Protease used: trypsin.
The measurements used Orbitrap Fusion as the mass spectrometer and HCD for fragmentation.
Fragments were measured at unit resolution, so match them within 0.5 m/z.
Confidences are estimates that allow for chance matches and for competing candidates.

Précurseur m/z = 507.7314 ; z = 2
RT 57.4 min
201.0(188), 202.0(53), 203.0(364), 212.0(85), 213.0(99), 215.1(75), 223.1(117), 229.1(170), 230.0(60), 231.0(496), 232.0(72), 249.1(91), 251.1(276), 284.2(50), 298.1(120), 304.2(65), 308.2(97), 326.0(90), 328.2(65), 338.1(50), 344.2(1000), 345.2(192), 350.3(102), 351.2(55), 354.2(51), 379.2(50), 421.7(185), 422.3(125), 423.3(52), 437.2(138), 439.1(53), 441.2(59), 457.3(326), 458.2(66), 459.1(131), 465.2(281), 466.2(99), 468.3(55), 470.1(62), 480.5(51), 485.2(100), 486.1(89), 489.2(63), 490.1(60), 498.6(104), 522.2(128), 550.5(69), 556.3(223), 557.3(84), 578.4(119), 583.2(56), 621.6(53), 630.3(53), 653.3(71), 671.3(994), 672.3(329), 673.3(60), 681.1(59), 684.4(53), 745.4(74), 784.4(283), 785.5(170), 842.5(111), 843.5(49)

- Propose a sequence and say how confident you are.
  DDIDVLHGM (prob. 98%)

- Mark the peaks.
  203.0 is a2+, 213.0 is b2-H2O+, 229.1 is y4++, 231.0 is b2+, 326.0 is b3-H2O+ or y3-H2O+, 344.2 is y3+ or b3+, 457.3 is y4+, 458.2 is y4+ 13C, 459.1 is b4+, 498.6 is precursor-H2O++, 556.3 is y5+, 557.3 is y5+ 13C, 671.3 is y6+, 672.3 is y6+ 13C, 784.4 is y7+, 785.5 is y7+ 13C

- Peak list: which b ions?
  b2 and b4.

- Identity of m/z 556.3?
  The peak at m/z 556.3 belongs to y5+, i.e. the last 5 residues (VLHGM), charge 1+.

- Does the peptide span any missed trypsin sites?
  No.

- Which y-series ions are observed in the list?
  y4, y5, y6 and y7.